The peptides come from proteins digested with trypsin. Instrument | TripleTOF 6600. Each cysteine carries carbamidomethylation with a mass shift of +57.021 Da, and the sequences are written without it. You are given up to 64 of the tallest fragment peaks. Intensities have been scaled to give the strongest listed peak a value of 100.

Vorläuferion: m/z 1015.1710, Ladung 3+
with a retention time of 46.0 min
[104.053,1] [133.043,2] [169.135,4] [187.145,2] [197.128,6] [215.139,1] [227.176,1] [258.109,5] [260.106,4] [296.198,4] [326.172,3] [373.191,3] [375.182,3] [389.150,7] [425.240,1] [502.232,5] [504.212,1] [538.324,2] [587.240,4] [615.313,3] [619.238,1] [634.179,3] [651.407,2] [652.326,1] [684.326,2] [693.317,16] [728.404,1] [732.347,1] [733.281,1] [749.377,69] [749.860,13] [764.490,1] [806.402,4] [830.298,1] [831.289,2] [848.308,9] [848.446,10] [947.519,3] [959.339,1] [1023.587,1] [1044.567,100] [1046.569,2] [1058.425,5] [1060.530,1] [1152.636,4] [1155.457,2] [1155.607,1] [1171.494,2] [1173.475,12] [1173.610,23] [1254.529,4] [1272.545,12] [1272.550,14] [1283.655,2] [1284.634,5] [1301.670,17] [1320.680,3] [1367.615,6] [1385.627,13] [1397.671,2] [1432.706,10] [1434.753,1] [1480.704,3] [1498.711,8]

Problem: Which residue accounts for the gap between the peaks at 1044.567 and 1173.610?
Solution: The separation is 129.043, consistent with glutamate (E) at residue mass 129.043.

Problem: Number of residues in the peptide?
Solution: Residues: 26.

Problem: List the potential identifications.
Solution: TLCEDNDPLDVLILMQEPVVPGCFLR
Estimated probability: 99%

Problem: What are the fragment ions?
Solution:
- y5, 652.326
- y6, 749.377
- y7, 848.446
- y8, 947.519
- y9, 1044.567
- y10, 1173.610
- y11, 1301.670
- y12, 1432.706
- b2, 215.139
- b4, 504.212
- b5, 619.238
- b6, 733.281
- b7, 848.308
- b10, 1173.475
- b11, 1272.545
- b12, 1385.627
- b13, 1498.711
- y6-17, 732.347
- y10-18, 1155.607
- y11-18, 1283.655
- y11-17, 1284.634
- b2-18, 197.128
- b7-18, 830.298
- b7-17, 831.289
- b10-18, 1155.457
- b11-18, 1254.529
- b12-18, 1367.615
- b13-18, 1480.704
- a2, 187.145
- internal LI, 227.176
- internal QE, 258.109
- internal MQ, 260.106
- internal PVV, 296.198
- internal DPL, 326.172
- internal LMQ, 373.191
- internal MQE, 389.150
- internal PLDV, 425.240
- internal LMQE, 502.232
- internal PLDVL, 538.324
- internal PLDVLI, 651.407
- imm M, 104.053
- imm C(cam), 133.043

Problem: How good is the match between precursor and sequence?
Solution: Using the theoretical m/z of 1015.1694, one obtains an error of +1.5 ppm.